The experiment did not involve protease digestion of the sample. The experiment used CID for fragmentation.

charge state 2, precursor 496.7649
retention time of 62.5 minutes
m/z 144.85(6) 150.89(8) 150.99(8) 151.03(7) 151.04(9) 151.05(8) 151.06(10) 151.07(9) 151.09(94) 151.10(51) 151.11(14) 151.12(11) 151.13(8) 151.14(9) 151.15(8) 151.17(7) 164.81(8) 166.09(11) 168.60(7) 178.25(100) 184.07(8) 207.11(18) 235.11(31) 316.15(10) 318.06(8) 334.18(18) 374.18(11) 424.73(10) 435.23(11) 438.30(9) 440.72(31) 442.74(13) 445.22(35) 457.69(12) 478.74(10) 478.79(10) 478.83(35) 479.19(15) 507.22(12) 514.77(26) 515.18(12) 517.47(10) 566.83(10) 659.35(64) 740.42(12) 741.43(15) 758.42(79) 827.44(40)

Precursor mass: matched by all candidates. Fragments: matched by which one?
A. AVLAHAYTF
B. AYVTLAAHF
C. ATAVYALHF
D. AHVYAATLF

B, that is, AYVTLAAHF. b and y ions that find a matching peak: 2 for A, 9 for B, 2 for C and 2 for D.

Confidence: very high, 99%
Explained peaks: 166.09 y(1), 207.11 a(2), 235.11 b(2), 334.18 b(3), 374.18 y(3), 435.23 b(4), 445.22 y(4), 659.35 y(6), 758.42 y(7), 827.44 b(8)